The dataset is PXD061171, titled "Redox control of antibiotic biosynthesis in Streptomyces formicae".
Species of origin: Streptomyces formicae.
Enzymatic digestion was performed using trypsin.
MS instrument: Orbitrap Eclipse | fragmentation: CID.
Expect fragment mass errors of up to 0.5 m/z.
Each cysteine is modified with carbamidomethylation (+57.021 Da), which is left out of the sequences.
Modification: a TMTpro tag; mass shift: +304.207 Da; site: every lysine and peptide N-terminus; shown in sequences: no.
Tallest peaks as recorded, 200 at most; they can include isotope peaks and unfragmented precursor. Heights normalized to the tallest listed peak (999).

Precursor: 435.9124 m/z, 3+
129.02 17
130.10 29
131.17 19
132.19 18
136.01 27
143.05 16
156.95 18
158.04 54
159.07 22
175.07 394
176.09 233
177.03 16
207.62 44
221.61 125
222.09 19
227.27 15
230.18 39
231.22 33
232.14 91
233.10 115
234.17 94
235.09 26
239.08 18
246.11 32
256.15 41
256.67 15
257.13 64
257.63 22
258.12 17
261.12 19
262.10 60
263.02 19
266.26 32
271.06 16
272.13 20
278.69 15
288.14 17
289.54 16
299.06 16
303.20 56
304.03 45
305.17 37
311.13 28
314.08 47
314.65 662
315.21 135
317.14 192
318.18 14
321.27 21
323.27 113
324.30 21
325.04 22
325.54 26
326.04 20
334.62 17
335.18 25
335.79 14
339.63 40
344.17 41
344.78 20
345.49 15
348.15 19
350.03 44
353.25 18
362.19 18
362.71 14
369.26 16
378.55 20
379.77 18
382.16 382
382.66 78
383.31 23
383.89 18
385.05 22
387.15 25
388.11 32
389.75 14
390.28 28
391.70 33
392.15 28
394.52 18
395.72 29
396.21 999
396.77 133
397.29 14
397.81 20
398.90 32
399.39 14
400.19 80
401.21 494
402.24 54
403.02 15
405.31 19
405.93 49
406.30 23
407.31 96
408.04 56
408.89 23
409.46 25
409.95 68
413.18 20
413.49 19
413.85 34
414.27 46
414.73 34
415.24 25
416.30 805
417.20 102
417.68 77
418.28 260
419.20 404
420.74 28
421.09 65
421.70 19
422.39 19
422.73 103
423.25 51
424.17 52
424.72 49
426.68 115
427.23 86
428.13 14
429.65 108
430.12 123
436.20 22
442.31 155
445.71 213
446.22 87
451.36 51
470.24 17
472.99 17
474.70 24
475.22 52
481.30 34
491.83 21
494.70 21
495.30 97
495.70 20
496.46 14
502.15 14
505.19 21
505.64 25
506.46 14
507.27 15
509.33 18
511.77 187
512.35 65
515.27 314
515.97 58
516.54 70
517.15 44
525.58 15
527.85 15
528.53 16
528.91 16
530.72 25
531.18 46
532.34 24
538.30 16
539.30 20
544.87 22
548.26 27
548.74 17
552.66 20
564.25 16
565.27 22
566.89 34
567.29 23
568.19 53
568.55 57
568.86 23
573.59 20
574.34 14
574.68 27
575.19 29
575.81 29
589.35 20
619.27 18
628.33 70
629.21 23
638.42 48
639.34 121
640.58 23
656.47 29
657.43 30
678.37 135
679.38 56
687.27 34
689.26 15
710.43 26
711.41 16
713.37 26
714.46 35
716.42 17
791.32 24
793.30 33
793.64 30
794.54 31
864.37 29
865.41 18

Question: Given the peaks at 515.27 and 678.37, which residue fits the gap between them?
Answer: The difference is 163.10, which corresponds to tyrosine (Y), residue mass 163.06.

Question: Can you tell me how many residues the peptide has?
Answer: It contains 9 residues.

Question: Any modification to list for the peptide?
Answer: The answer is no.

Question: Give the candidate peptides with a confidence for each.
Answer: HADYVVAAR 99%

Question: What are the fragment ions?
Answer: 136.01 [imm(Y)], 175.07 [y1], 221.61 [b1(2+)], 246.11 [y2], 314.65 [b3(2+)], 317.14 [y3], 396.21 [b4(2+)], 414.27 [a1], 416.30 [y4], 417.20 [y4 iso1], 430.12 [p-H2O(3+)], 442.31 [b1], 445.71 [b5(2+)], 495.30 [b2-H2O or b6(2+)], 515.27 [y5], 628.33 [b3], 629.21 [b3 iso1], 678.37 [y6], 679.38 [y6 iso1]

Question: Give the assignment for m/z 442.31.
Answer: The signal at m/z 442.31 is annotated b1: the first residue (H), charge 1+.

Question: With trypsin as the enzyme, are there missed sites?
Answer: Missed sites: 0.